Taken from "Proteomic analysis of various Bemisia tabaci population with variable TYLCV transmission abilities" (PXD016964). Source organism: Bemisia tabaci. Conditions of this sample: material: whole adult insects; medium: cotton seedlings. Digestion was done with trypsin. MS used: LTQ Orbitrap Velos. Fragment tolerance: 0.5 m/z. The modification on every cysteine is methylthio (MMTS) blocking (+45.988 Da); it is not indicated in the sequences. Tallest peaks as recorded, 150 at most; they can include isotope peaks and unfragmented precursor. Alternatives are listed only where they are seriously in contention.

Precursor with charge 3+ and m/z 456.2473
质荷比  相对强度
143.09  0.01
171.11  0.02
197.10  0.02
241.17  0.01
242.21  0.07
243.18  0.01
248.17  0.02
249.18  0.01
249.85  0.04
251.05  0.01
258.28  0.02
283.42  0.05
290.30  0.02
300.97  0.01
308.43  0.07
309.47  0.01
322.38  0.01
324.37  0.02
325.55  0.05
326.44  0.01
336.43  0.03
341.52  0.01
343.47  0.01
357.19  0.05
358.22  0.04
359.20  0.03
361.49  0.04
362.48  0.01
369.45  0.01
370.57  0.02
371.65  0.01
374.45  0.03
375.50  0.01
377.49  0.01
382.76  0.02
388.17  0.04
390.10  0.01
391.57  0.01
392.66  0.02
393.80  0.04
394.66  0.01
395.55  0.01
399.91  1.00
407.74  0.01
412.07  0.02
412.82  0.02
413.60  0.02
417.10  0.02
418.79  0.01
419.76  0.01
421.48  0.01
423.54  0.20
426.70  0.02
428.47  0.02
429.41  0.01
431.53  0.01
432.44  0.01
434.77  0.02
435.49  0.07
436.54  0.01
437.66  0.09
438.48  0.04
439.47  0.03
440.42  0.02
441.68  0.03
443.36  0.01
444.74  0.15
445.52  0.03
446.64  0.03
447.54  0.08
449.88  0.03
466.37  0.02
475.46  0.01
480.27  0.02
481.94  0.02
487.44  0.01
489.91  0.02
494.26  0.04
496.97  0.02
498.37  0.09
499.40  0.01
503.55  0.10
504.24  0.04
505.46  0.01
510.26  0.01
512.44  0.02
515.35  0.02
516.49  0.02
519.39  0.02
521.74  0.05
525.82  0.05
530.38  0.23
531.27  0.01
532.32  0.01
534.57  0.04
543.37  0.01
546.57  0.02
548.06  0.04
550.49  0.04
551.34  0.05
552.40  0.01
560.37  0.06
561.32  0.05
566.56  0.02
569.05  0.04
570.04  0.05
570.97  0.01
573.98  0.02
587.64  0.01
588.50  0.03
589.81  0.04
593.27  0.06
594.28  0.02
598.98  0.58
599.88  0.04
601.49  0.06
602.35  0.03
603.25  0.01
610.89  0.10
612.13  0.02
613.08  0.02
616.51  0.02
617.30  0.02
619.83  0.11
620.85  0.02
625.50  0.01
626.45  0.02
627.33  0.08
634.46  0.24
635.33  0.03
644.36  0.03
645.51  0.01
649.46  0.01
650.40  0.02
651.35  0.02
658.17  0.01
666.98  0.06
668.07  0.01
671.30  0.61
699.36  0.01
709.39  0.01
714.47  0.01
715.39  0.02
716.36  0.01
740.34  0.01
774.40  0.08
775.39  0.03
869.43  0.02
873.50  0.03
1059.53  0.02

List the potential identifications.
VAHWVFEHLTK (secure, 99%)

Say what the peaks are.
ion	m/z
b2	171.11
y9+++	399.91
y10+++	423.54
y7++	437.66
b4	494.26
y4	498.37
y4 M+1	499.40
b8++	503.55
y8++	530.38
b9++	560.37
b5	593.27
b5 M+1	594.28
y9++	598.98
b10++	610.89
y5	627.33
y10++	634.46
y6	774.40
y6 M+1	775.39
b7	869.43
y7	873.50

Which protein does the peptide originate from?
Endonuclease (BEMITA_LOCUS3592, A0A9P0A1E4), residues 117 to 127.

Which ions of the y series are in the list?
y4, y5, y6, y7, y8, y9 and y10.

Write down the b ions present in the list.
b2, b4, b5, b7, b8, b9 and b10.

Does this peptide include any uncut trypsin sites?
The peptide contains none.